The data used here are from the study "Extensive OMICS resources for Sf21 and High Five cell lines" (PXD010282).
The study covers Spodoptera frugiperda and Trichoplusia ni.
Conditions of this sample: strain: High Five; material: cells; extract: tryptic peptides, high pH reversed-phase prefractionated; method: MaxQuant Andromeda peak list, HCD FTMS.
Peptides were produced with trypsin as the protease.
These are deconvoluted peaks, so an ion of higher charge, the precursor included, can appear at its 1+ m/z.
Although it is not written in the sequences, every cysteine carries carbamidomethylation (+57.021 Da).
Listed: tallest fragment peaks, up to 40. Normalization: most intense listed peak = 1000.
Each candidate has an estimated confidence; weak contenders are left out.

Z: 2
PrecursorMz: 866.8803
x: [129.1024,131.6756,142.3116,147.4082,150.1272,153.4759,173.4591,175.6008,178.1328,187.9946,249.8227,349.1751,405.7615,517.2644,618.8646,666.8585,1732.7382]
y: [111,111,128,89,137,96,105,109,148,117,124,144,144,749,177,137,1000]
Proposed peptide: KDDAAEEEQAEPASDK
Reliability: 0.60
Observed mass: 1731.746 Da
Fragment ions: [(129.1024, "y1-H2O"), (349.1751, "y3"), (517.2644, "y5")]